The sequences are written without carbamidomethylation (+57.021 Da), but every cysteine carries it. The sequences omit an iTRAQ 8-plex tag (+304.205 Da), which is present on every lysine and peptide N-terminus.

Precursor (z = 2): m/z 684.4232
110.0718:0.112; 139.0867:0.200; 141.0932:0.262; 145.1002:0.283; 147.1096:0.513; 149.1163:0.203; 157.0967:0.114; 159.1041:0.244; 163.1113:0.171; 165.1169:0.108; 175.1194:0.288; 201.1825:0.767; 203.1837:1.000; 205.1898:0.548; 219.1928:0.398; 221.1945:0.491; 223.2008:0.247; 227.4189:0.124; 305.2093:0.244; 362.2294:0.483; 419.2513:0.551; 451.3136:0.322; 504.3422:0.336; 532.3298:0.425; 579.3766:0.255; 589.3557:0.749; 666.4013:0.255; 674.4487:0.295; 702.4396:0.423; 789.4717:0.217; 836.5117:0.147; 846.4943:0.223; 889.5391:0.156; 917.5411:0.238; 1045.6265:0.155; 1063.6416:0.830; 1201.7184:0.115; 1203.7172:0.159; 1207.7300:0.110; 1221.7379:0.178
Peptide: GGLGLSGAK
Estimated probability: 0.99
Modifications: only the fixed ones
Elemental formula: C46[13C]14H106N16[15N]2O17
Matched intensity: 41%
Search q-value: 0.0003
Annotated peaks:
110.0718:0.112 n/a; 139.0867:0.200 n/a; 141.0932:0.262 n/a; 145.1002:0.283 n/a; 147.1096:0.513 n/a; 149.1163:0.203 n/a; 157.0967:0.114 n/a; 159.1041:0.244 n/a; 163.1113:0.171 n/a; 165.1169:0.108 n/a; 175.1194:0.288 n/a; 201.1825:0.767 n/a; 203.1837:1.000 n/a; 205.1898:0.548 n/a; 219.1928:0.398 n/a; 221.1945:0.491 n/a; 223.2008:0.247 n/a; 227.4189:0.124 n/a; 305.2093:0.244 tag ion; 362.2294:0.483 b1; 419.2513:0.551 b2; 451.3136:0.322 y1; 504.3422:0.336 a3; 532.3298:0.425 b3; 579.3766:0.255 y3; 589.3557:0.749 b4; 666.4013:0.255 y4; 674.4487:0.295 a5; 702.4396:0.423 b5; 789.4717:0.217 b6; 836.5117:0.147 y6; 846.4943:0.223 b7; 889.5391:0.156 a8; 917.5411:0.238 b8; 1045.6265:0.155 n/a; 1063.6416:0.830 n/a; 1201.7184:0.115 n/a; 1203.7172:0.159 n/a; 1207.7300:0.110 n/a; 1221.7379:0.178 n/a

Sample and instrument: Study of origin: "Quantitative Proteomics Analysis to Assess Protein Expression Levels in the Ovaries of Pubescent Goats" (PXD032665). Species sampled: Capra hircus. Sample conditions: strain: Anhui white goat; material: ovary; itraq mix: prepubertal and pubertal ovaries. Peptides were generated by digestion with trypsin. Measured on Q Exactive HF.